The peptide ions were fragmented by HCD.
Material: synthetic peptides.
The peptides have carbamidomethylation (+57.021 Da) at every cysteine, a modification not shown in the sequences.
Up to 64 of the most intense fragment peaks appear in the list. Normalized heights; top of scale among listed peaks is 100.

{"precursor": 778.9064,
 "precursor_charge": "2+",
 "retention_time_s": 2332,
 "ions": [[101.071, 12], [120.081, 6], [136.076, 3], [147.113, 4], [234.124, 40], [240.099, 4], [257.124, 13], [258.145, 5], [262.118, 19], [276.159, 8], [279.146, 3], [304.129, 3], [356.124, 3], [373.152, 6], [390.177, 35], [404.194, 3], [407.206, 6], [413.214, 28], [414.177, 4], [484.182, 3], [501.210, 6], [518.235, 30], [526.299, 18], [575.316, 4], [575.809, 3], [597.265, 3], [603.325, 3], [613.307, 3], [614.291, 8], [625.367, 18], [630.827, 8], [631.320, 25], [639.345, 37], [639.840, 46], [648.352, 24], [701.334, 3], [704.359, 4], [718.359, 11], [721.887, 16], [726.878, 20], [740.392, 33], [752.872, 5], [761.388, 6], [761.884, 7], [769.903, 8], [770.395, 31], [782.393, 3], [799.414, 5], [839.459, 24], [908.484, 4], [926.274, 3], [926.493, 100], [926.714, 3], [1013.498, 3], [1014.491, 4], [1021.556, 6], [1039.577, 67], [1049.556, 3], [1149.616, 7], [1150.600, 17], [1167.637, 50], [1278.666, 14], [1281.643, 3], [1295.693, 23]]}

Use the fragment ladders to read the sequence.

Since the precursor at m/z 778.9064 has charge 2+, its neutral mass is 1555.798 Da.

y series read C-terminus first; origin at water plus a proton (19.018):
y1 147.113: +128.095 = K
y3 413.214: +266.101 = a gap, perhaps E + H
y4 526.299: +113.085 = L/I
y5 625.367: +99.068 = V
y6 740.392: +115.025 = D
y7 839.459: +99.067 = V
y8 926.493: +87.034 = S
y9 1039.577: +113.084 = L/I
y10 1167.637: +128.060 = Q
y11 1295.693: +128.056 = Q
Step from the last y ion to MH+: 261.11 = a gap, perhaps F + N

The b-ion series, read from the N-terminus, with a start of 1.007 (one proton):
b2 262.118: +261.111 = a gap, perhaps F + N
b3 390.177: +128.059 = Q
b4 518.235: +128.058 = Q
b5 631.320: +113.085 = L/I
b6 718.359: +87.039 = S

Combined: {261.111}QQLSVDVL{266.101}K. These steps give only the mass of each gap. L = Leu or Ile.

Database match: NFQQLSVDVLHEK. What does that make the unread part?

Gap 261.111 -> NF (261.111)
Gap 266.101 -> HE (266.102)
Peptide mass: 1555.799 Da (calculated).

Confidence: 99%
Assignments:
y1: 147.113
y3: 413.214
y4: 526.299
y5: 625.367
y6: 740.392
y7: 839.459
y8: 926.493
y9: 1039.577
y10: 1167.637
y11: 1295.693
y11 2+: 648.352
y12 2+: 721.887
b2: 262.118
b3: 390.177
b4: 518.235
b5: 631.320
b6: 718.359
y2-H2O: 258.145
y8-H2O: 908.484
y10-H2O: 1149.616
y10-NH3: 1150.600
y10-H2O 2+: 575.316
y10-NH3 2+: 575.809
y11-NH3: 1278.666
y11-H2O 2+: 639.345
y11-NH3 2+: 639.840
b3-NH3: 373.152
b4-NH3: 501.210
b5-H2O: 613.307
b5-NH3: 614.291
b7-H2O: 799.414
b9-H2O: 1013.498
b9-NH3: 1014.491
a2: 234.124
a5: 603.325
parent-H2O 2+: 769.903
parent-NH3 2+: 770.395
internal QQ: 257.124
internal FQQ: 404.194
immonium Q: 101.071
immonium F: 120.081